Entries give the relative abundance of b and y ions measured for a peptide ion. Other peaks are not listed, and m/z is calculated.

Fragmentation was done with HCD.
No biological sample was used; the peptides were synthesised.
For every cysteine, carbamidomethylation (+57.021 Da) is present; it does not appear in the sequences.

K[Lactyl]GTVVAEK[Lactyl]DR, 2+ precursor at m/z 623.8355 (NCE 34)
175.119 [465] "y1"
258.145 [515] "b2"
290.146 [61] "y2"
359.193 [464] "b3"
458.261 [110] "b4"
490.262 [153] "y3"
619.305 [239] "y4"
690.342 [817] "y5"
789.410 [999] "y6"
888.479 [394] "y7"
989.526 [294] "y8"
1046.548 [465] "y9"

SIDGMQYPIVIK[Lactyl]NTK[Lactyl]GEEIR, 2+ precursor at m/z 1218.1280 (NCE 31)
175.119 [862] "y1"
288.203 [691] "y2"
316.150 [349] "b3"
373.172 [196] "b4"
417.246 [382] "y3"
504.212 [19] "b5"
546.288 [249] "y4"
603.310 [264] "y5"
632.271 [119] "b6"
666.362 [17] "y10^2+"
795.334 [220] "b7"
820.965 [129] "y13^2+"
902.496 [105] "y14^2+"
904.473 [119] "y7"
916.977 [22] "b15^2+"
1005.471 [108] "b9"
1018.516 [254] "y8"
1104.539 [68] "b10"
1118.070 [97] "y18^2+"
1174.612 [165] "y19^2+"
1217.623 [999] "b11"
1331.717 [235] "y10"
1430.785 [221] "y11"
1640.922 [544] "y13"
1803.985 [137] "y14"

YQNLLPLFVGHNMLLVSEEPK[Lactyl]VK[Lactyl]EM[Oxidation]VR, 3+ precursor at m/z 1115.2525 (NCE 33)
175.119 [999] "y1"
292.129 [800] "b2"
406.172 [596] "b3"
519.256 [359] "b4"
550.265 [214] "y4"
573.813 [242] "y8^2+"
638.334 [186] "y9^2+"
750.381 [213] "y5"
1146.619 [588] "y8"
1148.096 [260] "b20^2+"
1275.661 [270] "y9"
1491.736 [337] "y11"
1640.862 [287] "b14"